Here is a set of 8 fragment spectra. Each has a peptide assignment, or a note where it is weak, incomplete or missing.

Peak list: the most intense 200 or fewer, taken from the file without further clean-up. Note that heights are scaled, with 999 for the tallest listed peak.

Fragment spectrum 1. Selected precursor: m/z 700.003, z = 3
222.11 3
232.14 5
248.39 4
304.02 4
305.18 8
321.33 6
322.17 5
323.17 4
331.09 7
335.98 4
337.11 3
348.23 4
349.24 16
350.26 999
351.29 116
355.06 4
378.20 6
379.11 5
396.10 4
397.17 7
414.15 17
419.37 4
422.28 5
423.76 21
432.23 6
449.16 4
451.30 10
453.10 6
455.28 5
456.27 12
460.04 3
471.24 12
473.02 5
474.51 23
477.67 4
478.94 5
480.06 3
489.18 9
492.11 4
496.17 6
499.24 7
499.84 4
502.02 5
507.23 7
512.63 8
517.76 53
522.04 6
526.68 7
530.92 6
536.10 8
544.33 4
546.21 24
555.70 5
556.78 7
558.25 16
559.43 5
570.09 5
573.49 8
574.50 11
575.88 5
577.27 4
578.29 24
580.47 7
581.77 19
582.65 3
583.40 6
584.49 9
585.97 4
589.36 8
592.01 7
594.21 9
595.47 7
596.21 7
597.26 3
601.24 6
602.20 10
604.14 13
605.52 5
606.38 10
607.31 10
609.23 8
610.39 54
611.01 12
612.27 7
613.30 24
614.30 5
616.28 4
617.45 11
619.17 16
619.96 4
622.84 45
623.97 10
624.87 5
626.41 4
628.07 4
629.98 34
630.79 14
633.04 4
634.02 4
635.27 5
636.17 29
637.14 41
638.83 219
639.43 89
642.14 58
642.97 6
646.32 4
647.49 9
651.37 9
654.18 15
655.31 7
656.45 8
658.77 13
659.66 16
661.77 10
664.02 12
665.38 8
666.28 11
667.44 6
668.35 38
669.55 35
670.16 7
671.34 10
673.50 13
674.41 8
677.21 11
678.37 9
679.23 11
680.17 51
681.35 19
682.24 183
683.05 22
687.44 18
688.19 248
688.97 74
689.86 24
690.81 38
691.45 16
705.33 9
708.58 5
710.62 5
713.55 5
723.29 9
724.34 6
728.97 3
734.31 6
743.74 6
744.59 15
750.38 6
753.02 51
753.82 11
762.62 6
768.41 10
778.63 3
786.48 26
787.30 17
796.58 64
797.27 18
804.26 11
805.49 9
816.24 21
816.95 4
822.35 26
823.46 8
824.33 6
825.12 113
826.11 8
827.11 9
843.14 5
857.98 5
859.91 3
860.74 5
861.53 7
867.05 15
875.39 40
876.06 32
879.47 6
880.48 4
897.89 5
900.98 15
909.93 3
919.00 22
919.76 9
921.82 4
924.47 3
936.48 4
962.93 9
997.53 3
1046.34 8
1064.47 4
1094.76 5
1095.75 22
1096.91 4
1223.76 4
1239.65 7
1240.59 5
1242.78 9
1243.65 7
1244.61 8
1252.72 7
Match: SSSSTGSEVGGQSTGSNHK[TMTpro] 0.99
Mods: a TMTpro tag on K19 | Theoretical neutral mass: 2096.9895 Da | Share of listed intensity explained: 25% | Backbone bonds with an ion: 12 of 18
Annotated peaks: 688.19: y11 2+, 638.83: y10 2+, 825.12: y14 2+, 796.58: y13 2+, 642.14: y17 3+, 610.39: y9 2+, 517.76: y7 2+, 753.02: y12 2+, 875.39: y15 2+, 629.98: y10-H2O 2+, 822.35: b9, 474.51: y6 2+, 919.00: y16 2+, 423.76: y5 2+, 823.46: b9 iso1

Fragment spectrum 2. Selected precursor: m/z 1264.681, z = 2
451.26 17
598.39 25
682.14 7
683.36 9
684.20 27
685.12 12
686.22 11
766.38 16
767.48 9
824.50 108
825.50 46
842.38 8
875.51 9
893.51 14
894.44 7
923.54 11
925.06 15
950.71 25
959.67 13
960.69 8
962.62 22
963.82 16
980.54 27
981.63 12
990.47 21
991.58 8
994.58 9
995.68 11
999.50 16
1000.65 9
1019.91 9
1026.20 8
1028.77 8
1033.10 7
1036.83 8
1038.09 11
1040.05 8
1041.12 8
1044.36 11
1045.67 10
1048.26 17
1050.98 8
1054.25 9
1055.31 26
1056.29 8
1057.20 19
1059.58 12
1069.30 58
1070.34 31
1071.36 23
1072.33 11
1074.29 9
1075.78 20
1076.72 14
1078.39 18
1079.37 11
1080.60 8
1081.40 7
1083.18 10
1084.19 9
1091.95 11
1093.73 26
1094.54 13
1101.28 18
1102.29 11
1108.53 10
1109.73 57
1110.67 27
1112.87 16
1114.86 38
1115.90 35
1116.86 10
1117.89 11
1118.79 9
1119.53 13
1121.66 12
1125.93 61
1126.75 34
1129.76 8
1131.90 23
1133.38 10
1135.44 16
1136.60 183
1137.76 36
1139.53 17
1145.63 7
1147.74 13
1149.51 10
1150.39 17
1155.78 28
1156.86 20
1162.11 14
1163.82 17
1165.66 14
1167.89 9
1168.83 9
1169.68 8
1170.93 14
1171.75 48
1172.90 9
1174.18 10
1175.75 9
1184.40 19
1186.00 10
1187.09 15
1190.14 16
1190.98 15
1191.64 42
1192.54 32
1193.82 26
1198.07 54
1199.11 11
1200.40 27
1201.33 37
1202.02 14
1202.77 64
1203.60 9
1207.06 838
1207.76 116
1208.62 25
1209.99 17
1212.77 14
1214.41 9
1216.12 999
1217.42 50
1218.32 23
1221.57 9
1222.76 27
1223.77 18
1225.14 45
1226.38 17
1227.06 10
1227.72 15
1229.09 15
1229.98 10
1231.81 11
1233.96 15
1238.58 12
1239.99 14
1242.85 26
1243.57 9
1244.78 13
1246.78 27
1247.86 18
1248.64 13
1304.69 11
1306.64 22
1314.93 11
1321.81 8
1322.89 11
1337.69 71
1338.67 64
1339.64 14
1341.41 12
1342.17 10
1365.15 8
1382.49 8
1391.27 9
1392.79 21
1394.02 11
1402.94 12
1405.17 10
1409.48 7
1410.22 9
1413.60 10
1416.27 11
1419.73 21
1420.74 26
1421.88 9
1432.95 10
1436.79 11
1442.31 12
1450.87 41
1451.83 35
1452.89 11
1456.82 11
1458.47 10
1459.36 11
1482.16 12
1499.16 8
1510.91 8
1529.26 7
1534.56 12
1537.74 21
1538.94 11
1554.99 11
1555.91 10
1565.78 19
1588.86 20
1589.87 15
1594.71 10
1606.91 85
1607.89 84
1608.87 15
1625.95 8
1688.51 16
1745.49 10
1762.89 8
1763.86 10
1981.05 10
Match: [TMTpro]-EGAK[TMTpro]DIDISS[Phospho]PEFK[TMTpro] 0.95
Mods: a TMTpro tag on the N-terminus, a TMTpro tag on K4, phosphorylation on S10 and a TMTpro tag on K14 | Theoretical neutral mass: 2527.3393 Da | Share of listed intensity explained: 33% | Backbone bonds with an ion: 6 of 13
Annotated peaks: 1216.12: precursor-H3PO4 2+, 824.50: y4, 1606.91: b10-H3PO4, 1607.89: b10-H3PO4 iso1, 1337.69: b7, 1338.67: b7 iso1, 1109.73: b5, 825.50: y4 iso1, 1191.64: y7, 1450.87: b8, 1451.83: b8 iso1, 1192.54: y7 iso1, 980.54: y6-H3PO4, 1222.76: b6, 1110.67: b5 iso1, 1093.73: y7-H3PO4, 598.39: y2, 1306.64: y8, 990.47: b13-H3PO4 2+, 1419.73: y9, 1223.77: b6 iso1, 1094.54: y7-H3PO4 iso1, 981.63: y6-H3PO4 iso1

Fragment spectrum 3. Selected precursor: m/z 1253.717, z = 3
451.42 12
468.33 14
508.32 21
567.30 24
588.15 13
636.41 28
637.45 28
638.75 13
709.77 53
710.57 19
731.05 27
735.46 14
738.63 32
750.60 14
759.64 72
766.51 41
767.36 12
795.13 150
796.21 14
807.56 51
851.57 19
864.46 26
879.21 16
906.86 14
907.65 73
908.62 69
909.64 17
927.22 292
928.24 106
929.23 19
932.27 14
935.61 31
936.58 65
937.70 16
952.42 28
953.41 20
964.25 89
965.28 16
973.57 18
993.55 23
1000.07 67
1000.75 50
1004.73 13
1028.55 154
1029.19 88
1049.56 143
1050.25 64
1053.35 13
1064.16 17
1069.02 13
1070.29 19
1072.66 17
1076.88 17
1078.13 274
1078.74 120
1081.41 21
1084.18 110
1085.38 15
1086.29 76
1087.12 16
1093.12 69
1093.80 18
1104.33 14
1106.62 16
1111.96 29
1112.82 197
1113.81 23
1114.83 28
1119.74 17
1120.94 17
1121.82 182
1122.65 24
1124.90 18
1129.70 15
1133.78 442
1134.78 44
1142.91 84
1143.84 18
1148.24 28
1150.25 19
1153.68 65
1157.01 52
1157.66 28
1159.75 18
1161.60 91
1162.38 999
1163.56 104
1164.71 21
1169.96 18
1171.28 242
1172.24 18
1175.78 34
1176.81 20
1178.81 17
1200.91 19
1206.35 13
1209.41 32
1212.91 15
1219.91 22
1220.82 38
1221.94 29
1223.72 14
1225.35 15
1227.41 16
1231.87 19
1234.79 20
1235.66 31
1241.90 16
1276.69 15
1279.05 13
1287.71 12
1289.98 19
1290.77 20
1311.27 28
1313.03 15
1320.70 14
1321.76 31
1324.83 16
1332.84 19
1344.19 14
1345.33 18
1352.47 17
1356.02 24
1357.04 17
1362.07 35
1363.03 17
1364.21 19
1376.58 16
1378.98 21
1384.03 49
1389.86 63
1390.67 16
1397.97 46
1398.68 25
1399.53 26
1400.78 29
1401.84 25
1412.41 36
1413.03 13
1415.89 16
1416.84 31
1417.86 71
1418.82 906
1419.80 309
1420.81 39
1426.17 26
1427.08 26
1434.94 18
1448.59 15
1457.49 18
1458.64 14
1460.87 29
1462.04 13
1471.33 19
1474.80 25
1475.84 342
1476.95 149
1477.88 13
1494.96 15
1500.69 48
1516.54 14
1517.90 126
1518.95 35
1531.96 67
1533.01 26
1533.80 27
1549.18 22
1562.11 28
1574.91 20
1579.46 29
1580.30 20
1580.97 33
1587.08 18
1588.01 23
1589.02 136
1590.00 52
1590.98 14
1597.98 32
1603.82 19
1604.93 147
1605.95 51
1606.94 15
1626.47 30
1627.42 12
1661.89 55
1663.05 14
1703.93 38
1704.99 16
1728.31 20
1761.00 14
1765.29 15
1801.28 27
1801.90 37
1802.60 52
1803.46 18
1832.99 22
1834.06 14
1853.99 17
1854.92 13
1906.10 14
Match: unidentified

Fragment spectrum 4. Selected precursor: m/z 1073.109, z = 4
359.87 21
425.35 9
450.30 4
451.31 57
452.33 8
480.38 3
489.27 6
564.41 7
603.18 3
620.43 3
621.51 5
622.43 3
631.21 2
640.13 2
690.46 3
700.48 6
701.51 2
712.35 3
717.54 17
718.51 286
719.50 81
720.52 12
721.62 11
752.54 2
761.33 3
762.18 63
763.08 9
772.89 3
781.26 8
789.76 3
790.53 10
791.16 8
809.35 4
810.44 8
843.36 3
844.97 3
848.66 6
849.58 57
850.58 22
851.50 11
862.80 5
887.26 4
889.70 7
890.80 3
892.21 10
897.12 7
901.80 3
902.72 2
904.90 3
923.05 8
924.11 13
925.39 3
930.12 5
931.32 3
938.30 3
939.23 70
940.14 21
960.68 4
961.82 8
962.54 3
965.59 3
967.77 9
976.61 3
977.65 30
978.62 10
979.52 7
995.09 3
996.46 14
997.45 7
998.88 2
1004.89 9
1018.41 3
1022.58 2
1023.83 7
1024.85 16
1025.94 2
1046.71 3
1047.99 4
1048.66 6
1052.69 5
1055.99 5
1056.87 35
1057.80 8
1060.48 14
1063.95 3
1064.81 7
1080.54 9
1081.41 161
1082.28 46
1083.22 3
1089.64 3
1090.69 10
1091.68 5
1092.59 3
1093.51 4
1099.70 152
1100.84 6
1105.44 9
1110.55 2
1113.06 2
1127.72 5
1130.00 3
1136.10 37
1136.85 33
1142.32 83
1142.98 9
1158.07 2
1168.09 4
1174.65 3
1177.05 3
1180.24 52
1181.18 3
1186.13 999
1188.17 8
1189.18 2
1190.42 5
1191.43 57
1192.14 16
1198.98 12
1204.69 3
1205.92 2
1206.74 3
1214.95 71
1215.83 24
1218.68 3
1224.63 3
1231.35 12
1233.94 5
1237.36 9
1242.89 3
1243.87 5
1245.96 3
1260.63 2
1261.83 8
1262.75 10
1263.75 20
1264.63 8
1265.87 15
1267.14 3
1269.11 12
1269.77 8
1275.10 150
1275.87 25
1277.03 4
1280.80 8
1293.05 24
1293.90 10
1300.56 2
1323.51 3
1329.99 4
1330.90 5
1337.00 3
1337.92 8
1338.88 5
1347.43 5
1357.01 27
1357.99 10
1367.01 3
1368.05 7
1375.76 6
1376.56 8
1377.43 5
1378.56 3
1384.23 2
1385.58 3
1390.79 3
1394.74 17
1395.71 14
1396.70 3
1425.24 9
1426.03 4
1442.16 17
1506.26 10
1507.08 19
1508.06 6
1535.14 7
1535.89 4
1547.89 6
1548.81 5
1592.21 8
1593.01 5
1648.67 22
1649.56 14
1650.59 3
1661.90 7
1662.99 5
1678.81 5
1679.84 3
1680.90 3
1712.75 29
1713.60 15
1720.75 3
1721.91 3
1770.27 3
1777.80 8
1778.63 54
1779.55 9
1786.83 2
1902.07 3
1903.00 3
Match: [TMTpro]-GSLGATGEIK[TMTpro]GPTVGGGLP[Oxidation]GIGVQGLEGN[Deamidated]LQMPGIK[TMTpro] 0.25; else [TMTpro]-GSLGATGEIK[TMTpro]GPTVGGGLPGIGVQGLEGNLQM[Oxidation]PGIK[TMTpro] via the M+1 peak 0.20; else [TMTpro]-GSLGATGEIK[TMTpro]GPTVGGGLPGIGVQGLEGN[Deamidated]LQM[Oxidation]PGIK[TMTpro] 0.10; else [TMTpro]-GSLGATGEIK[TMTpro]GPTVGGGLPGIGVQ[Deamidated]GLEGNLQM[Oxidation]PGIK[TMTpro] 0.10
Annotated peaks (top candidate): 718.51: y4, 1081.41: b18 2+, 1275.10: y34-H2O 3+, 719.50: y4 iso1, 939.23: b14 2+, 762.18: b10 2+, 849.58: y5, 451.31: y1, 850.58: y5 iso1, 359.87: y4 2+, 452.33: y1 iso1

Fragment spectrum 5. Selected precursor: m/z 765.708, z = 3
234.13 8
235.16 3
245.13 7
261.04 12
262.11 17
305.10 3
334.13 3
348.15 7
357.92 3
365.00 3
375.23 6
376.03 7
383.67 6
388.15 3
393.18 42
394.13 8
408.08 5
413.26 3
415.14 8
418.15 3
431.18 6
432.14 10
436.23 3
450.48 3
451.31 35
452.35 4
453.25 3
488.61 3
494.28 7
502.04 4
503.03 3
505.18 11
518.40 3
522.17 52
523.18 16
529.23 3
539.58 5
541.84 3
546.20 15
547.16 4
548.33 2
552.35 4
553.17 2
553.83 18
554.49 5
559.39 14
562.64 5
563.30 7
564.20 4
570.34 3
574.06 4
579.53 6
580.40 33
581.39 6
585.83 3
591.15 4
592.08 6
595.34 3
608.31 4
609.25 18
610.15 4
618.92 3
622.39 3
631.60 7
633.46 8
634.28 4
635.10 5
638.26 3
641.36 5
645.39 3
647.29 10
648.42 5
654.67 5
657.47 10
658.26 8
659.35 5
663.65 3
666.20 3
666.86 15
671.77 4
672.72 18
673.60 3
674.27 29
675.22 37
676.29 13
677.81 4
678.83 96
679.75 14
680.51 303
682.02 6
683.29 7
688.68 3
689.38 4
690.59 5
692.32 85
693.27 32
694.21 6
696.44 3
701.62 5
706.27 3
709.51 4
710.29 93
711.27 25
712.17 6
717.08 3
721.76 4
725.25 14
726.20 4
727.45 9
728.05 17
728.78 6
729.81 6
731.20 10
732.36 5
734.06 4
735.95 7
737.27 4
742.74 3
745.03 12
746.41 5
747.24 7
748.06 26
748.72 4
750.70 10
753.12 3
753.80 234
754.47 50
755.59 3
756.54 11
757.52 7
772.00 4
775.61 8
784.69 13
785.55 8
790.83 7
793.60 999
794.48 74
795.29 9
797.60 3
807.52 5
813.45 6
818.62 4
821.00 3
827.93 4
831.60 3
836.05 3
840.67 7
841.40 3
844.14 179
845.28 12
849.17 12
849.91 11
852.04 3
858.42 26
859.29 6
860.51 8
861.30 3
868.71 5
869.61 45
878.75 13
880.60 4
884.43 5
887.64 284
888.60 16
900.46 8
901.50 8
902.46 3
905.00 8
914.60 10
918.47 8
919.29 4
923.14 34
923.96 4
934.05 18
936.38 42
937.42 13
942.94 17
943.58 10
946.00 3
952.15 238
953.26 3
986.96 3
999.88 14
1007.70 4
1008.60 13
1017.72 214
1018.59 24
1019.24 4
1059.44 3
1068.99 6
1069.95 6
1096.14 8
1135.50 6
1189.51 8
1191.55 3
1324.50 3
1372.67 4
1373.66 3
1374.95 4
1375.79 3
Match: NFMESTPEPRPNEWEK[TMTpro] 0.99
Mods: a TMTpro tag on K16 | Theoretical neutral mass: 2294.0962 Da | Share of listed intensity explained: 62% | Backbone bonds with an ion: 8 of 15
Annotated peaks: 793.60: y10 2+, 680.51: y8 2+, 887.64: y12 2+, 952.15: y13 2+, 1017.72: y14 2+, 844.14: y11 2+, 678.83: y14 3+, 710.29: b6, 522.17: b4, 393.18: b3, 936.38: b8, 451.31: y1, 923.14: b15 2+, 580.40: y2, 858.42: b14 2+, 711.27: b6 iso1, 523.18: b4 iso1, 937.42: b8 iso1, 394.13: b3 iso1, 581.39: y2 iso1, 452.35: y1 iso1

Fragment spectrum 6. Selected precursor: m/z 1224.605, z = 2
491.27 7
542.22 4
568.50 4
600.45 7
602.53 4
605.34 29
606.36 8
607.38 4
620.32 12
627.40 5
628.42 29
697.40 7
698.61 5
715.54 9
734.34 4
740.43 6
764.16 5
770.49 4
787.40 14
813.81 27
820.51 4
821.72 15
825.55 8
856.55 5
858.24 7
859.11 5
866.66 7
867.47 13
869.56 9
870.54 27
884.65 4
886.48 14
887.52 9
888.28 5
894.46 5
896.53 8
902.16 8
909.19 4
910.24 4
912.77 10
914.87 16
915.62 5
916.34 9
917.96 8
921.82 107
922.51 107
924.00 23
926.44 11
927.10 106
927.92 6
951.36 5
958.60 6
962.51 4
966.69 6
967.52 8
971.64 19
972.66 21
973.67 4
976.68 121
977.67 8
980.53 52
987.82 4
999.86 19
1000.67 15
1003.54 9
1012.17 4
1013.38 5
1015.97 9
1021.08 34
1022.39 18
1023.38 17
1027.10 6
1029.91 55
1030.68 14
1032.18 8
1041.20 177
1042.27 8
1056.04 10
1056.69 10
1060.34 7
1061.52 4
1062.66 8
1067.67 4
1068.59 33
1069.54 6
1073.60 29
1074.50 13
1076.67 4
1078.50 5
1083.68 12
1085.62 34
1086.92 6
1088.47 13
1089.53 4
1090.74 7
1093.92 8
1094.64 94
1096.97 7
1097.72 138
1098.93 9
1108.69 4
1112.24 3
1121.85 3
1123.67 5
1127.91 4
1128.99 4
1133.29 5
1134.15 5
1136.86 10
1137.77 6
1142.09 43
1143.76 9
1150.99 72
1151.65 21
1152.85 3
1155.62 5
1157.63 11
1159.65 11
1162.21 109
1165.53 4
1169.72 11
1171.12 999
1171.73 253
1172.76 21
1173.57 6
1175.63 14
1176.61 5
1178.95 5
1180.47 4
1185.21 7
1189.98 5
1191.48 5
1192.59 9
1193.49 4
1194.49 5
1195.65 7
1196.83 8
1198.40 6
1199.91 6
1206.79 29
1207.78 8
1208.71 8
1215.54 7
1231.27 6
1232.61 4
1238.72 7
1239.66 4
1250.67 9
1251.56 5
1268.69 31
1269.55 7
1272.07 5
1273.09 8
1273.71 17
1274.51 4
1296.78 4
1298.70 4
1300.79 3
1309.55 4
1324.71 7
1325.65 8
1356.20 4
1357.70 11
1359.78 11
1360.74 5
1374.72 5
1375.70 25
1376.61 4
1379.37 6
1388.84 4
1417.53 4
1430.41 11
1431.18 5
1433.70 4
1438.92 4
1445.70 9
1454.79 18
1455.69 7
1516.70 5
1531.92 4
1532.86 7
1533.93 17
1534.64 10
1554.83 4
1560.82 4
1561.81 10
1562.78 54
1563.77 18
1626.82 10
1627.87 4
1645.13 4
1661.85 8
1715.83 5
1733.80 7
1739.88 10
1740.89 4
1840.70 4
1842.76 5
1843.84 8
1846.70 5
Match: [TMTpro]-SVH[Oxidation]C[Carbamidomethyl]QAGDTVGEGDLLVELE 0.25
Annotated peaks: 1094.64: b18 2+, 1150.99: b19 2+, 1029.91: b17 2+, 980.53: b16 2+, 1073.60: y10, 870.54: y8-NH3, 1375.70: b10, 924.00: b15 2+, 1074.50: y10 iso1, 1376.61: b10 iso1

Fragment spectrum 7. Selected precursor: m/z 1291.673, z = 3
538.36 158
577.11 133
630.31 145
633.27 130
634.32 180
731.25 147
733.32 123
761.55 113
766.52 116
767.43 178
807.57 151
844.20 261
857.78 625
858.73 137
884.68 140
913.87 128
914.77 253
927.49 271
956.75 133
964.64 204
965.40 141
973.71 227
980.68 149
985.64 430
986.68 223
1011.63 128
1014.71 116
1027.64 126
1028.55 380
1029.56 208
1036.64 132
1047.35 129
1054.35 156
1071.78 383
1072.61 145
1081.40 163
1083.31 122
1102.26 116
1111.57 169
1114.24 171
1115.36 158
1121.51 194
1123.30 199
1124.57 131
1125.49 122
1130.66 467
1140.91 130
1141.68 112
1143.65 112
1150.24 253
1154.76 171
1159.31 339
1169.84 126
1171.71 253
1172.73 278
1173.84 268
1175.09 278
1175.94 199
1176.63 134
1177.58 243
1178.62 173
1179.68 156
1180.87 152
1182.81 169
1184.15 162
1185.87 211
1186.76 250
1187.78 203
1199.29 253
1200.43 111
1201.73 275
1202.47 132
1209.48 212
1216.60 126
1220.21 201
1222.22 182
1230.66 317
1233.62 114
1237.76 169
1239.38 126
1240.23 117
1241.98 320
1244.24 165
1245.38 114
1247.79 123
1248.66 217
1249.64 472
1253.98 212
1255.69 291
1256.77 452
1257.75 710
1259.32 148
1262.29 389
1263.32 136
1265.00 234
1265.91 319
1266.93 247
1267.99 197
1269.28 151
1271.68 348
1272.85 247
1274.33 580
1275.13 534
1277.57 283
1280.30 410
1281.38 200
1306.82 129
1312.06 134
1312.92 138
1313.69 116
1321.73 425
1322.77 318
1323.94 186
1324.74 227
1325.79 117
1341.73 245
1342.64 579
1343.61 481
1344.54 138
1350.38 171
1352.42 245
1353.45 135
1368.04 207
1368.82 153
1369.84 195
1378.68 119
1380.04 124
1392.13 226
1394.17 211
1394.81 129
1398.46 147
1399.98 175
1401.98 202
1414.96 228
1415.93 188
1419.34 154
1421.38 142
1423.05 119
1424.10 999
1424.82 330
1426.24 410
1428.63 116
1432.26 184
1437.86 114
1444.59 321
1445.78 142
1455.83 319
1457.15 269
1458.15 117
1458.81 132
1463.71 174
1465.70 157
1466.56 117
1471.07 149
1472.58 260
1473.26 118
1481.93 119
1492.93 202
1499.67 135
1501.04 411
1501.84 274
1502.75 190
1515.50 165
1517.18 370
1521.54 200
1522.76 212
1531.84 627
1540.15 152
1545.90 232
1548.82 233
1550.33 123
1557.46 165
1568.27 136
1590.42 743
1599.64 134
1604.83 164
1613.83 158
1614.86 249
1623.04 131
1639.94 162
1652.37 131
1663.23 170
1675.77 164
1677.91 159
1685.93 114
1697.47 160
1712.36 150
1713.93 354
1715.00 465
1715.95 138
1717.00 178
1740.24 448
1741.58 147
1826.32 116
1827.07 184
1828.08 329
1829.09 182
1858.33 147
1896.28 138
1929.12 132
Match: [TMTpro]-ILVNQLSVDDVNVLTC[Carbamidomethyl]ATGTLSNLTC[Carbamidomethyl]N[Deamidated]NSK[TMTpro] 0.45; else [TMTpro]-ILVNQLSVDDVNVLTC[Carbamidomethyl]ATGTLSNLTC[Carbamidomethyl]NN[Deamidated]SK[TMTpro] 0.45
The site of the modification is ambiguous.
Annotated peaks (top candidate): 1342.64: y9, 1343.61: y9 iso1, 1715.00: y13, 985.64: b6, 1501.04: b11 or y25 2+, 1028.55: y6, 1713.93: b13, 1159.31: b19 2+, 1444.59: y24 2+, 1455.83: y10, 1255.69: y8, 927.49: y5, 1171.71: b8, 1614.86: b12, 973.71: y15 2+, 986.68: b6 iso1, 1029.56: y6 iso1, 964.64: b15 2+ or y15-H2O 2+, 1827.07: b14, 767.43: y4, 1613.83: y12, 538.36: y2, 1715.95: y13 iso1

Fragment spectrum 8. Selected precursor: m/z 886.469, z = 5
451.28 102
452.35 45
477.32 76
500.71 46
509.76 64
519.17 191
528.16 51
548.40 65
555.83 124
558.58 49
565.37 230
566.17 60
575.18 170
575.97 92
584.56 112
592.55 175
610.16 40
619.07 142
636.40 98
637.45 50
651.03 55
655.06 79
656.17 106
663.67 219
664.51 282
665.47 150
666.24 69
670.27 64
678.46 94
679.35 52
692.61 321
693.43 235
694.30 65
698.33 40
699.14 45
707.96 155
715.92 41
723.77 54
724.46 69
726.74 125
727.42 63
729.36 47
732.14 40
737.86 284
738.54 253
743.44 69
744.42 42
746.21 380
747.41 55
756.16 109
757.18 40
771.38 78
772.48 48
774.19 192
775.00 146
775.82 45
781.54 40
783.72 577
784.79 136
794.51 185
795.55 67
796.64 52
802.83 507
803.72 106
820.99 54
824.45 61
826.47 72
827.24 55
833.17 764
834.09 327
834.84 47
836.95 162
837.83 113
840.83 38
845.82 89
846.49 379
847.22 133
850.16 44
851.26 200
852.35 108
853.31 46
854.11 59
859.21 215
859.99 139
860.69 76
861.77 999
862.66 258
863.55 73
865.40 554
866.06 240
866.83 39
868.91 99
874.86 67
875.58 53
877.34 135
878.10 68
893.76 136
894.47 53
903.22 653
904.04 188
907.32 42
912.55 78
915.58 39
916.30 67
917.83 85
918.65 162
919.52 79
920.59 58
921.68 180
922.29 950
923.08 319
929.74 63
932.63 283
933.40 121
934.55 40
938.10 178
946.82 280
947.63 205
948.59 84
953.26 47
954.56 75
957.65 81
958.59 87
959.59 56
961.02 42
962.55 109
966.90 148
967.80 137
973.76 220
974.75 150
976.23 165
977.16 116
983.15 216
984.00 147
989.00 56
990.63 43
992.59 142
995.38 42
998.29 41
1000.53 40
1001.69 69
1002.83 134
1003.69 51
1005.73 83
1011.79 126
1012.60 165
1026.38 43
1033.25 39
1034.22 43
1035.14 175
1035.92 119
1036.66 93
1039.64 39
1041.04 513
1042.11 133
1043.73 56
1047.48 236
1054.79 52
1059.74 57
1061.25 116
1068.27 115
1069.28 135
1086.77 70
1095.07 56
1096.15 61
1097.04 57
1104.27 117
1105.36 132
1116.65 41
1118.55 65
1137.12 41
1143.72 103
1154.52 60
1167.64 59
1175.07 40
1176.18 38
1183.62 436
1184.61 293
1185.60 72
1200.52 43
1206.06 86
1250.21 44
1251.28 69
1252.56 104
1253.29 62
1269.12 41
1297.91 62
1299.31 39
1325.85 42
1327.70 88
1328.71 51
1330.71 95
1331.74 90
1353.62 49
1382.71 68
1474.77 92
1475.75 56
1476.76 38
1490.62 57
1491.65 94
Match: [TMTpro]-GDFFPPERPQQLPHGLGGIGMGLGPGGQPIDAN[Deamidated]HLNK[TMTpro] 0.50; else [TMTpro]-GDFFPPERPQQLPHGLGGIGMGLGPGGQ[Deamidated]PIDANHLNK[TMTpro] 0.15; else [TMTpro]-GDFFPPERPQQLPHGLGGIGMGLGPGGQPIDANHLNK[TMTpro] via the M+1 peak 0.05; else [TMTpro]-GDFFPPERPQQ[Deamidated]LPHGLGGIGMGLGPGGQPIDANHLNK[TMTpro] 0.05
Annotated peaks (top candidate): 903.22: b23 3+, 783.72: b19 3+, 865.40: b22 3+, 1041.04: y18 2+, 802.83: b11 2+ or b20 3+, 846.49: b21 3+, 738.54: b10 2+, 565.37: y2, 976.23: b14 2+, 451.28: y1, 1330.71: b9-NH3, 678.46: y3, 1331.74: b9-NH3 iso1, 771.38: b4, 477.32: b2, 1001.69: y6, 566.17: y2 iso1, 679.35: y3 iso1, 772.48: b4 iso1, 1116.65: y7

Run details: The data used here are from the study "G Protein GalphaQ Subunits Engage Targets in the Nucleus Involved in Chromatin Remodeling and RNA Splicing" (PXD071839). Species: Homo sapiens. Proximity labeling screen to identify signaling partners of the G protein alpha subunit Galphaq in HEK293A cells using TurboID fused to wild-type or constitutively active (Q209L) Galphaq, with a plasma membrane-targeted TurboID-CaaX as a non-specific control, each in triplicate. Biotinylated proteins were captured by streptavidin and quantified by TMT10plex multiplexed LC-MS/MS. Biotin labeling (500 µM, 1 h), streptavidin pulldown, on-bead trypsin digestion, TMT10plex labeling, high-pH reversed-phase fractionation into 8 fractions; nano-LC C18 on Orbitrap Fusion with multinotch SPS-MS3; Proteome Discoverer 2.4. Cleaved with trypsin. How were the spectra acquired? On Orbitrap Fusion, using CID. Expect fragment mass errors of up to 0.5 m/z.